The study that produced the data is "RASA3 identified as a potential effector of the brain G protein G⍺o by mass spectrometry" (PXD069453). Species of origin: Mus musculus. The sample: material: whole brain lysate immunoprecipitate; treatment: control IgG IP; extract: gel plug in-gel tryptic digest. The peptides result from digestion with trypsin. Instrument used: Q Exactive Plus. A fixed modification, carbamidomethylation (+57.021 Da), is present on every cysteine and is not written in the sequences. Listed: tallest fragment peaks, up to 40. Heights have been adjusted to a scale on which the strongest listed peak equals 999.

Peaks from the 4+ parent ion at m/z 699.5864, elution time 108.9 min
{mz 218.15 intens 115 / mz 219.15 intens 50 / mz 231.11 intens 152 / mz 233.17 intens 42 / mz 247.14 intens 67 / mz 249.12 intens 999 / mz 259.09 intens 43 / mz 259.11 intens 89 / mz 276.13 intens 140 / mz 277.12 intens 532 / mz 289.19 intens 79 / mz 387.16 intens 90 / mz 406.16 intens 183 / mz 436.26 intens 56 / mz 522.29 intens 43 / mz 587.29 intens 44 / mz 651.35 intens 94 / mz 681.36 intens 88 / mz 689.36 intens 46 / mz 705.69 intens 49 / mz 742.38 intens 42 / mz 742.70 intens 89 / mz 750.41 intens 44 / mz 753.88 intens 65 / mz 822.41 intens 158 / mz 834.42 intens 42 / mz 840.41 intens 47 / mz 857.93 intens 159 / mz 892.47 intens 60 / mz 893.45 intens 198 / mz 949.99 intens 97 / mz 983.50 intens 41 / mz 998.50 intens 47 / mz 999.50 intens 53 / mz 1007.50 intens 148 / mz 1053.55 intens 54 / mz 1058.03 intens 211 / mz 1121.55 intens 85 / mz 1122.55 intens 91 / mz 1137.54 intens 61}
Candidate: FEEFQTDLAAHEERVNEVSQFAAK - 0.99
Modified residues: none
Chemical formula: C123H183N33O42
Calculated mass: 2794.3198 Da
Error: -1.2 ppm
Intensity explained: 72%
Bonds covered: 15 of 23
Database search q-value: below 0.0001
Taxon: Mus musculus
Peaks accounted for:
y2 218.15
a2 249.12
internal FQ 276.13
b2 277.12
y3 289.19
b3 406.16
y4 436.26
y6 651.35
y12^2 689.36
y19^3 705.69
y7 750.41
y13^2 753.88
y14^2 822.41
y22^3 840.41
y15^2 857.93
y16^2 893.45
y17^2 949.99
y18-H2O^2 998.50
y18^2 1007.50
y19^2 1058.03